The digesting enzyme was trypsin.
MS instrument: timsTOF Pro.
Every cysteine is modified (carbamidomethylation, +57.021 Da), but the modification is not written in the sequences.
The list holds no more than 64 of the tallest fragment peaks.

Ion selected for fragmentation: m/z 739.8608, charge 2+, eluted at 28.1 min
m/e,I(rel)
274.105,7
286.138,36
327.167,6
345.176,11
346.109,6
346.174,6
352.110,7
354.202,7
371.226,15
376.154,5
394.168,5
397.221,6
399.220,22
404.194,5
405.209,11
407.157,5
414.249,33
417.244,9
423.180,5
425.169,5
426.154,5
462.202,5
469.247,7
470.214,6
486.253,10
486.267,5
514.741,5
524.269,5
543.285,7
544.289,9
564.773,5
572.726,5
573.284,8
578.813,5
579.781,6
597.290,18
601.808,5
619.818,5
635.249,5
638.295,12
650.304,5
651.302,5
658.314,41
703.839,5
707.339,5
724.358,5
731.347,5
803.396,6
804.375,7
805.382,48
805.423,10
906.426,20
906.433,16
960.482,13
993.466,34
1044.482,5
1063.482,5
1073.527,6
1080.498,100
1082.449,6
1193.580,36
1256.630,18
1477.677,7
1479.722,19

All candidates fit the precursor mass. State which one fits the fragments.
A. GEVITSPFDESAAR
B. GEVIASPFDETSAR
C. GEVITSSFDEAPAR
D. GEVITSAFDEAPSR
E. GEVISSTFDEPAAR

Best fit: E
How many b and y ions match? 5 for A, 5 for B, 9 for C, 6 for D and 13 for E.

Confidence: 0.99
Interpreted peaks: 286.138 b3 | 371.226 a4 | 397.221 y4-NH3 | 399.220 b4 | 414.249 y4 | 486.253 b5 | 543.285 y5 | 573.284 b6 | 597.290 y11(2+) | 658.314 y6 | 731.347 prec-NH3(2+) | 803.396 b8-H2O | 805.382 y7 | 906.433 y8 | 993.466 y9 | 1063.482 y10-NH3 | 1080.498 y10 | 1193.580 y11